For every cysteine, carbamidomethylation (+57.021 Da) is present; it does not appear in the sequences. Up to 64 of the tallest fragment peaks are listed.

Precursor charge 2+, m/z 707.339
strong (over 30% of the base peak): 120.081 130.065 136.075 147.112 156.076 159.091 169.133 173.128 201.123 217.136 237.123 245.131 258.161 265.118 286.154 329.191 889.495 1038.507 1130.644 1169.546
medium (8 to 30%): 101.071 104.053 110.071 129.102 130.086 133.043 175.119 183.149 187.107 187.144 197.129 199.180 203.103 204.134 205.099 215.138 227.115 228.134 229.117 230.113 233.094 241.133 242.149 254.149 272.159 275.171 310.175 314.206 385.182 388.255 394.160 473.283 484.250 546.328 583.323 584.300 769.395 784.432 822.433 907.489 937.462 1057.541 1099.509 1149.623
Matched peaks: 147.112: y1+ +K, 275.171: y2+ +Q, 388.255: y3+ +I, 546.328: y5+ +SA, 822.433: y7+ +FE, 937.462: y8+ +D, 1038.507: y9+ +T, 1169.546: y10+ +M, 245.131: b2+ +LM, 129.102: y1-H2O+, 130.086: y1-NH3+, 217.136: a2+, 254.149: int(SAI-H2O), 272.159: int(SAI), 101.071: Q immonium, 104.053: M immonium, 120.081: F immonium
Plausible peptides:
  LMMTDFESAIQK: 0.99
Calculated mass: 1412.6680 Da
Intensity explained: 27%
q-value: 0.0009

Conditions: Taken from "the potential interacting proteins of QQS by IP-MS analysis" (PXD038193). This sample is of Arabidopsis thaliana origin. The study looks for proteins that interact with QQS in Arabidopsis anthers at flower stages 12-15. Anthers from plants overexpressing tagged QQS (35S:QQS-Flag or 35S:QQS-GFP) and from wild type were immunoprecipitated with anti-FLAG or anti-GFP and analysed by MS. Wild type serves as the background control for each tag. Conditions of this sample: material: anthers; time: flower stage 12-15; genotype: QQS overexpression (35S:QQS-Flag); extract: anti-FLAG immunoprecipitation. For digestion, trypsin was used. Acquisition: HCD on LTQ.